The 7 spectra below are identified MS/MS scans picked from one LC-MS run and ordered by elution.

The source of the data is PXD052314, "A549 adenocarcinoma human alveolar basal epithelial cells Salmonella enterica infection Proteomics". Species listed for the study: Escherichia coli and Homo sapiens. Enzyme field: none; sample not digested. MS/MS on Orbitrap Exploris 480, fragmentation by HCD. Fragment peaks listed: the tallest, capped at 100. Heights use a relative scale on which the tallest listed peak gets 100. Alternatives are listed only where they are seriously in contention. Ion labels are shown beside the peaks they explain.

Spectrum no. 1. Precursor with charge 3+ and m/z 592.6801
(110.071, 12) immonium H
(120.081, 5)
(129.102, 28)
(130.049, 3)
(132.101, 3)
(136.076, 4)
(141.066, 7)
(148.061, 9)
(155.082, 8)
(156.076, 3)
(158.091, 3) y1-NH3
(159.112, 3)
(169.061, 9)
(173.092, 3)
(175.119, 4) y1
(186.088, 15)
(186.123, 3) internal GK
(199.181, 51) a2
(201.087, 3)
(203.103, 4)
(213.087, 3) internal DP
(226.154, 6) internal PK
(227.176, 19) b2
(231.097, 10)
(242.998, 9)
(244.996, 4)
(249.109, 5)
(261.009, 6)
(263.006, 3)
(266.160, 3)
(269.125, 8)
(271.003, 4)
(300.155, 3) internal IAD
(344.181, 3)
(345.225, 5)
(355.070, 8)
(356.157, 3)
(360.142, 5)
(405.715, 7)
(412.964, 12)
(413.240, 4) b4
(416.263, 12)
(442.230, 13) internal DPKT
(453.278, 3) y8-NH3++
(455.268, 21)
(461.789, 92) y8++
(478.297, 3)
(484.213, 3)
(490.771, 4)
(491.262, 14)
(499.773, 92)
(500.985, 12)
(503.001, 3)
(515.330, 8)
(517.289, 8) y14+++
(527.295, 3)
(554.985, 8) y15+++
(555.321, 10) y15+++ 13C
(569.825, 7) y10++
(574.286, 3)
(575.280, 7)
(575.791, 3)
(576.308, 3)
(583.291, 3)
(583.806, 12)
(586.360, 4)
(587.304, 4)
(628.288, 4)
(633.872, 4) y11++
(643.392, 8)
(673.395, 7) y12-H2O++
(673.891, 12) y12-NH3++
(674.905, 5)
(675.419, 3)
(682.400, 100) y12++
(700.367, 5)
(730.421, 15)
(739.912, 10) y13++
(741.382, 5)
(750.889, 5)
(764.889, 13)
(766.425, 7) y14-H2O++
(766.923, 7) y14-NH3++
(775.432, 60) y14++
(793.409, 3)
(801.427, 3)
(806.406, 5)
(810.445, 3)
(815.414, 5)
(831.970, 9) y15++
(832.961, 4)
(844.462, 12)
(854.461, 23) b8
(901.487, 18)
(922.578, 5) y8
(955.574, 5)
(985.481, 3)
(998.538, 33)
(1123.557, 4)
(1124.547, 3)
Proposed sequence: IIADPKTDHRLGKVGR (confidence 99%)
Elemental formula: C77H134N26O22

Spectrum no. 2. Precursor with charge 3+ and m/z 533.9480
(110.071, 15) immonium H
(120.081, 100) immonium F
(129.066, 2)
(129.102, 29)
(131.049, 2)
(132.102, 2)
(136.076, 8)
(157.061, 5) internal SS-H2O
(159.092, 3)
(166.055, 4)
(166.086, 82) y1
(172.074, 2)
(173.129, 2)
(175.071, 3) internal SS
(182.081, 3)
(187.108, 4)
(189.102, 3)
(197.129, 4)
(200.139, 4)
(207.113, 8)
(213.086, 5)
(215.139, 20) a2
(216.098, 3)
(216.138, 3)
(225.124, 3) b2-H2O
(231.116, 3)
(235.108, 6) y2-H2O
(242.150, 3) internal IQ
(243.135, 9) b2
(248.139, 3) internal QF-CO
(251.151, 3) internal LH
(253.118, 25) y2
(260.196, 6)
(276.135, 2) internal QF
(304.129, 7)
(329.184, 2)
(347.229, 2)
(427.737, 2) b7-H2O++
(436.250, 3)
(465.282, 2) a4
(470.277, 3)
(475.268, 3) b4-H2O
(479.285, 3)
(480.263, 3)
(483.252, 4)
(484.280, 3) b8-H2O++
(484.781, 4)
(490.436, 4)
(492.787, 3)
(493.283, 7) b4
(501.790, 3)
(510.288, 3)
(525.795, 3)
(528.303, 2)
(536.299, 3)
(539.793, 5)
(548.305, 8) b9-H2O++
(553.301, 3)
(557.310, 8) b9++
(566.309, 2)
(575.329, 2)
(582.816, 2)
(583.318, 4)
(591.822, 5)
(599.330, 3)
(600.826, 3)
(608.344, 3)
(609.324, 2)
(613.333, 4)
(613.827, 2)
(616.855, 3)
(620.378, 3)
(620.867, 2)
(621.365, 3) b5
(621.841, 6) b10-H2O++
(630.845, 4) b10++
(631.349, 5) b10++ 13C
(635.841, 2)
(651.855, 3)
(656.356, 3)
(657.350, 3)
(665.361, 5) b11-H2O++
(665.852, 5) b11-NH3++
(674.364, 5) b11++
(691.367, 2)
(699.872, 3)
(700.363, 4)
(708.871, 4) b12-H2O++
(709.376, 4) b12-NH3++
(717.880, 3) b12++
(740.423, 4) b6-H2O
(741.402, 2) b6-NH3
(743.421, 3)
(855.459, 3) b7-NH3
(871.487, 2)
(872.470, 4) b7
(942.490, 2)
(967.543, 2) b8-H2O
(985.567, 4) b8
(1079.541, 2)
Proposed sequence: EILHKHNIQFSSF (confidence 99%)
Elemental formula: C74H110N20O20

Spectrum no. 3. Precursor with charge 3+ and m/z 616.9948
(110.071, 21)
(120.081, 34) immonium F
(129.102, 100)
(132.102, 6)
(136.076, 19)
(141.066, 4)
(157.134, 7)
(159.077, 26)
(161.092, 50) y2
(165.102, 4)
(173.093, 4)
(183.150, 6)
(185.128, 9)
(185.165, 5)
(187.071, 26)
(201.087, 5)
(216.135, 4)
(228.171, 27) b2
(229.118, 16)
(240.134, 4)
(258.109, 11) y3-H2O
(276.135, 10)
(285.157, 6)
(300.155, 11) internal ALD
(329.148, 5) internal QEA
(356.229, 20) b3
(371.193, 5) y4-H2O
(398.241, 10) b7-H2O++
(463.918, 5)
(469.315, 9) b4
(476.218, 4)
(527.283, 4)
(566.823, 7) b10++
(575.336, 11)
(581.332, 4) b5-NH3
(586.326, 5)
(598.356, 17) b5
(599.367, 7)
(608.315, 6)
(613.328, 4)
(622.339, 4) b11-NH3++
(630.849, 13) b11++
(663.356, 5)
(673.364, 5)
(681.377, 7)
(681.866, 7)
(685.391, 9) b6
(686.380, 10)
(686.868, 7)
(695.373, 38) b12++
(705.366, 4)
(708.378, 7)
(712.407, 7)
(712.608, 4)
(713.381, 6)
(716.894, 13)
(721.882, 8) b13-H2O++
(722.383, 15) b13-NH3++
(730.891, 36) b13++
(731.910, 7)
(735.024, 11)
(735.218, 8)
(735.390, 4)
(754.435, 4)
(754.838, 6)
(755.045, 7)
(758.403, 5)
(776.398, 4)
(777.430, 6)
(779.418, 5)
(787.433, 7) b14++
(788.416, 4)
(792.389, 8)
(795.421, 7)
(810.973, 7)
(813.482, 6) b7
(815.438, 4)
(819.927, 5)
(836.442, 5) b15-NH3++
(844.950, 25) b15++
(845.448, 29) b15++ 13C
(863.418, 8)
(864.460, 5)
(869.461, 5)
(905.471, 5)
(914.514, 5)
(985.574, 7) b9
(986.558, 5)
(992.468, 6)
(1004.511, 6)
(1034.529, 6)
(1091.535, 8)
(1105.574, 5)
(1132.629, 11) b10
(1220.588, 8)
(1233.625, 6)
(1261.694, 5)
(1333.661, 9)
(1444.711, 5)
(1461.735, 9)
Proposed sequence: VKQIESKTAFQEALDAA (confidence 99%)
Elemental formula: C81H133N21O28

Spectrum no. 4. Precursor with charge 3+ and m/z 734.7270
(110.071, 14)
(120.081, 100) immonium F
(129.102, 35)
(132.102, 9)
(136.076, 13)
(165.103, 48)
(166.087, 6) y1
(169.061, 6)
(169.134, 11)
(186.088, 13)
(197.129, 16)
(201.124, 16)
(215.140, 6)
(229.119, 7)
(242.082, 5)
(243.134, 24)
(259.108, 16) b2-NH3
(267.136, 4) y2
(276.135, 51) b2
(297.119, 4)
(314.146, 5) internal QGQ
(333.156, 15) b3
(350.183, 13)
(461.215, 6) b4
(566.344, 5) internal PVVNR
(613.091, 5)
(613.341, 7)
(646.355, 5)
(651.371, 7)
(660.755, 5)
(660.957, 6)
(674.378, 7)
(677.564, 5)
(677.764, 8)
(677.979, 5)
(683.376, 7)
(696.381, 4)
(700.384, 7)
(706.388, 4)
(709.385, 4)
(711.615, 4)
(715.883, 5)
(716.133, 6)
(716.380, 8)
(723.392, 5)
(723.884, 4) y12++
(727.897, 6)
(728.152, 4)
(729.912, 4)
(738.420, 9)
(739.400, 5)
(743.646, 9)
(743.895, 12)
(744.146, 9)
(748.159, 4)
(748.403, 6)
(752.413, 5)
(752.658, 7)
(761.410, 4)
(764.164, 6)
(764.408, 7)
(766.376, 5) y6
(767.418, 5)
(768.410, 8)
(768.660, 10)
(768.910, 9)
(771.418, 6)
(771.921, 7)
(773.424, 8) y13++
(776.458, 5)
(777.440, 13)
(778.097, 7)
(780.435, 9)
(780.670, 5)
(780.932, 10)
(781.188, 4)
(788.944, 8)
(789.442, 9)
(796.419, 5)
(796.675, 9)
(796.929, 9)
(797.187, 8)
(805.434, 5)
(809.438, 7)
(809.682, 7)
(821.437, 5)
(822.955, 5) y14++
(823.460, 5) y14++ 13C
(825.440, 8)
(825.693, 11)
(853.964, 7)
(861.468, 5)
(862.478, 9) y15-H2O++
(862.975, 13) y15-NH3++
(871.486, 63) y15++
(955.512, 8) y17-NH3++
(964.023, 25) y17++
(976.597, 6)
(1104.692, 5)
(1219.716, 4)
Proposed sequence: FQGQPVVNRPLSLKDQQTF (confidence 99%)
Elemental formula: C99H156N28O29

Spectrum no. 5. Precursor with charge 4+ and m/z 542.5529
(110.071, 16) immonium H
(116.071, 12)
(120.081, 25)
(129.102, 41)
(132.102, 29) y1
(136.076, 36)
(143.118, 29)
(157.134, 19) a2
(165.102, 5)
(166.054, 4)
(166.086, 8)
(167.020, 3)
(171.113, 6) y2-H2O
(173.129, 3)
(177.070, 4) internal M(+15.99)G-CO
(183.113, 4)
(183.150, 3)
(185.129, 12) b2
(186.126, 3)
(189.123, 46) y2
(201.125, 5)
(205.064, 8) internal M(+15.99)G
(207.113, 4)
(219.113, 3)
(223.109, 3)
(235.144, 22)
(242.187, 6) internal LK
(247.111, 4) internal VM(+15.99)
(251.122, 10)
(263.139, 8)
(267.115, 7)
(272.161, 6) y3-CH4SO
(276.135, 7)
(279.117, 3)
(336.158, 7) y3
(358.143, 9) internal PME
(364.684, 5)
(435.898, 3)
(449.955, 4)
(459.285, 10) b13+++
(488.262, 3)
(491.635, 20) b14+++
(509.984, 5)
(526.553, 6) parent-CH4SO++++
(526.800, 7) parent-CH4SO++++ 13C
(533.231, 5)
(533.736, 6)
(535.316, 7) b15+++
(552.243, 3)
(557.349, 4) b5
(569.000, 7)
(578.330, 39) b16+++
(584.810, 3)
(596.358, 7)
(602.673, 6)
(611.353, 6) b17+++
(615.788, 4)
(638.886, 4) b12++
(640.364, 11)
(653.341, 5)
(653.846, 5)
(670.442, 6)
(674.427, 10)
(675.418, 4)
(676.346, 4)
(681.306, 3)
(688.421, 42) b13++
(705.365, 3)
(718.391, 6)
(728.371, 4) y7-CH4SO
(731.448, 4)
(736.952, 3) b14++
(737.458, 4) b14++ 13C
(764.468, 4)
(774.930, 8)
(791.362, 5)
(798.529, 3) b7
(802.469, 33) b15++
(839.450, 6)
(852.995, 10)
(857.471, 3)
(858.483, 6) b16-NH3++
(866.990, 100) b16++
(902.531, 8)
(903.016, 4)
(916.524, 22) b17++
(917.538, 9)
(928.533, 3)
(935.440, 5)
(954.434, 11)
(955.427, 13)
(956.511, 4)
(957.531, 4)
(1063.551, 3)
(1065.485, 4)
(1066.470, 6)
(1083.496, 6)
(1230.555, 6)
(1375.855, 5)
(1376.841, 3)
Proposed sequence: ALLKMLKHGRAGVPMEVM(+15.99)GL (confidence 99%)
Elemental formula: C95H167N27O24S3

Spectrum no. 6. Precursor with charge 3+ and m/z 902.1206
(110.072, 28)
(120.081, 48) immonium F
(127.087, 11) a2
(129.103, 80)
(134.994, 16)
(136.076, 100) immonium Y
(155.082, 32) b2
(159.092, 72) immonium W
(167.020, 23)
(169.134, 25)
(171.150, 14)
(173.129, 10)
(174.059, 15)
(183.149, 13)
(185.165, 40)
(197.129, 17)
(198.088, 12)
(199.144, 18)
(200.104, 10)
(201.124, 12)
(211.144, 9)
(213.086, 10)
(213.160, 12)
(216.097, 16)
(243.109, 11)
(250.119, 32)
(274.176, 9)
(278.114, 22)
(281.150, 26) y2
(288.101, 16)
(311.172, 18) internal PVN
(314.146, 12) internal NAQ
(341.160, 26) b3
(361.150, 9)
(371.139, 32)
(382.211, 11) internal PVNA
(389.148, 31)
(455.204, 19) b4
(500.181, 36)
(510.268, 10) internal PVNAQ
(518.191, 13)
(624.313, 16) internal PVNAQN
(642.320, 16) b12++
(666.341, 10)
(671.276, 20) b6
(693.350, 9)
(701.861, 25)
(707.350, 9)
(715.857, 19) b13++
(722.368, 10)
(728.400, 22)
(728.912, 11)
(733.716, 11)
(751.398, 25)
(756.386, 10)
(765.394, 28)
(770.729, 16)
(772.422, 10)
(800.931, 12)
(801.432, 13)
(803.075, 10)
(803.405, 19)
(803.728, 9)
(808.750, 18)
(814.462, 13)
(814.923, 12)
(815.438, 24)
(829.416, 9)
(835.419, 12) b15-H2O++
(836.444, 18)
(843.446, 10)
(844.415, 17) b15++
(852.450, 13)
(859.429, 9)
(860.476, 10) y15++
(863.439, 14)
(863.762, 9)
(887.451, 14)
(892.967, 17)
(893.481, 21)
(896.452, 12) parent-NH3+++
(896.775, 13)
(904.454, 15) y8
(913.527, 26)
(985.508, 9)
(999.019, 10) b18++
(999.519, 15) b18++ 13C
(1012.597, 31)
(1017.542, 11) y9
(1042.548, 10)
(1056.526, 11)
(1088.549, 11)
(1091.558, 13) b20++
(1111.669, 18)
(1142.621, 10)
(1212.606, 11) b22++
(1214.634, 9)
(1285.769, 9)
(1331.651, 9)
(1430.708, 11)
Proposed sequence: PGWNTDISNARAFKELPVNAQNYV (confidence 99%)
Elemental formula: C121H182N34O37

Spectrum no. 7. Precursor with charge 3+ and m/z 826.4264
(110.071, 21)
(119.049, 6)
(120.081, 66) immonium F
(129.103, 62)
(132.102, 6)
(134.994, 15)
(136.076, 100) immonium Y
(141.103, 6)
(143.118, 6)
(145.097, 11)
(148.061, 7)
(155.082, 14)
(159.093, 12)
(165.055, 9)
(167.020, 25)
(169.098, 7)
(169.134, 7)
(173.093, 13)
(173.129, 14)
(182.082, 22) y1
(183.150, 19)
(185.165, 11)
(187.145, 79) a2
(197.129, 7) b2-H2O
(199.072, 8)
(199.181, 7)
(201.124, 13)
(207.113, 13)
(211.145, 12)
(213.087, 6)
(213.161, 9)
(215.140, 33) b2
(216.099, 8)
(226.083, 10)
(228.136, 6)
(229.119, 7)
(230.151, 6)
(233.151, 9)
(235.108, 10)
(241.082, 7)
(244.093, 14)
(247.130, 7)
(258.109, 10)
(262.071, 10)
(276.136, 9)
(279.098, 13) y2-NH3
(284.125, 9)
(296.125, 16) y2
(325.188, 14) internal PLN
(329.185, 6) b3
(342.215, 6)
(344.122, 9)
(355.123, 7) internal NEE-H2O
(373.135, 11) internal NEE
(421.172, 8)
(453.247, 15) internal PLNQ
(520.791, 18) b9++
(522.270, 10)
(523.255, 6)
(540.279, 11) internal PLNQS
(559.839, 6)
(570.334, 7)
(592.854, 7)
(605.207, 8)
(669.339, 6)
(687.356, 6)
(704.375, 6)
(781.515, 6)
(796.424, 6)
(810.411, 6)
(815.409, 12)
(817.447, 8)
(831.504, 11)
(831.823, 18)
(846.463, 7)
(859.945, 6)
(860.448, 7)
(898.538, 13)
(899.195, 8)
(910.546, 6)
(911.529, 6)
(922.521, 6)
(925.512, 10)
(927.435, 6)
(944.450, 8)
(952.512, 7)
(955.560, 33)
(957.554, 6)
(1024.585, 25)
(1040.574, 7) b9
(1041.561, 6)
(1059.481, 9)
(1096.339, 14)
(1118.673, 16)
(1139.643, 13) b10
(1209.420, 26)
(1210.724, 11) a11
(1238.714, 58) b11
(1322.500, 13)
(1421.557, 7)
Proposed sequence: TLNEEILARVVPLNQSFQENY (confidence 90%)
Elemental formula: C110H173N29O36